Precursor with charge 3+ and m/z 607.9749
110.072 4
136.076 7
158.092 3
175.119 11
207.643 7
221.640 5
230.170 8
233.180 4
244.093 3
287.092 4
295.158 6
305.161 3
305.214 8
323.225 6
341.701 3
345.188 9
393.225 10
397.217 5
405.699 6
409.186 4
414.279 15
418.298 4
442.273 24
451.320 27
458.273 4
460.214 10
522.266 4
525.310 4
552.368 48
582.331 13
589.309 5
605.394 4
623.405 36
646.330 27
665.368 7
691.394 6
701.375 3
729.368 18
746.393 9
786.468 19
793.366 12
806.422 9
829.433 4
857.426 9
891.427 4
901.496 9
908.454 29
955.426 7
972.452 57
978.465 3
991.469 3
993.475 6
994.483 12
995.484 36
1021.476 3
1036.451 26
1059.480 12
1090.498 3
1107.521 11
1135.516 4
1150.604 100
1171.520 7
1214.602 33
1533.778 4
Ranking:
1. [TMTpro]-HM[Oxidation]GM[Oxidation]QDYATK[TMTpro] (almost certain)
Modified residues: a TMTpro tag on the N-terminus, oxidation on M2, oxidation on M4 and a TMTpro tag on K10
Formula: C65[13C]14H126N16[15N]4O24S2
Calculated mass: 1820.9046 Da
Precursor mass error: -1.0 ppm
Bonds covered: 9 of 9
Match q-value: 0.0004
Protein's organism: Python bivittatus
Observed mass: 1820.903 Da
Assignments:
110.07 → H immonium
136.08 → Y immonium
221.64 → b_1++
295.16 → b_2++
305.21 → cleaved tag
414.28 → a_1
442.27 → b_1
451.32 → y_1
525.31 → b_2-CH4SO
552.37 → y_2
582.33 → b_3-CH4SO
589.31 → b_2
605.39 → y_3-H2O
623.41 → y_3
646.33 → b_3
729.37 → b_4-CH4SO
786.47 → y_4
793.37 → b_4
857.43 → b_5-CH4SO
901.50 → y_5
972.45 → b_6-CH4SO
1036.45 → b_6
1135.52 → b_7-CH4SO

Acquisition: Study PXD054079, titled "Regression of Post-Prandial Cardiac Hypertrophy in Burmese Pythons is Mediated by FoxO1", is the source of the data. The sample was sourced from Python bivittatus. Sample details: material: heart ventricle tissue; mixed: pooled feeding timepoints (TMT multiplex). Proteins were proteolysed with trypsin. Data were collected on Q Exactive HF-X. Note that fragments of known charge are reported as if singly charged.